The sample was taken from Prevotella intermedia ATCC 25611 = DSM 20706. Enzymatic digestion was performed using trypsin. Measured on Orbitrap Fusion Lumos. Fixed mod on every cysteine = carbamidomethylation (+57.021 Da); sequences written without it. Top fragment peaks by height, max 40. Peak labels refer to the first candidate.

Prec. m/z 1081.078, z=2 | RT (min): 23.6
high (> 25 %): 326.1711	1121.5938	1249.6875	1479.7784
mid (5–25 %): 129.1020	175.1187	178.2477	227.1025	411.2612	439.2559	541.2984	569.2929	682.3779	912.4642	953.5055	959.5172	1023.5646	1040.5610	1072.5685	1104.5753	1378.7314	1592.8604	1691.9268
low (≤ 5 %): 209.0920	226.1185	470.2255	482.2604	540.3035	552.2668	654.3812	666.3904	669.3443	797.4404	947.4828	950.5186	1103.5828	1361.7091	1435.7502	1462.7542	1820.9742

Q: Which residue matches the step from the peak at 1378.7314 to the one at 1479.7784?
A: Gap 101.0470: threonine (T), residue mass 101.0477.

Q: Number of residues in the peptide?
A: Residues: 19.

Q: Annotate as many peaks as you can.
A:
  175.1187 y_1 +R
  666.3904 y_5
  953.5055 y_8 +GTE
  1121.5938 y_10 +PA
  1249.6875 y_11 +K
  1378.7314 y_12 +E
  1479.7784 y_13 +T
  1592.8604 y_14 +I
  1691.9268 y_15 +V
  1820.9742 y_16 +E
  959.5172 y_17++ +P
  1023.5646 y_18++ +K
  470.2255 b_4
  569.2929 b_5 +V
  682.3779 b_6 +I
  912.4642 b_8 +TE
  1040.5610 b_9 +K
  1103.5828 y_10-H2O
  1104.5753 y_10-NH3
  1361.7091 y_12-NH3
  1462.7542 y_13-NH3
  950.5186 y_17-H2O++
  226.1185 b_2-H2O
  227.1025 b_2-NH3
  552.2668 b_5-NH3
  541.2984 a_5
  654.3812 a_6
  1072.5685 parent-NH3++
  326.1711 PEV internal
  439.2559 PEVI internal
  540.3035 PEVIT internal
  669.3443 PEVITE internal

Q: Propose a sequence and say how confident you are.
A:
* DKPEVITEKPAGTETVYKR: almost certain

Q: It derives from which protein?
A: Beta-galactosidase (CTM59_04480, A0A1P8JML9), residues 21 to 39; number of other genes with the same peptide: 14.

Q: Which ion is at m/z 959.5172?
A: The signal at m/z 959.5172 corresponds to y_17++, namely the last 17 residues (PEVITEKPAGTETVYKR), charge 2+.

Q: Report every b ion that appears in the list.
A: b4, b5, b6, b8 and b9.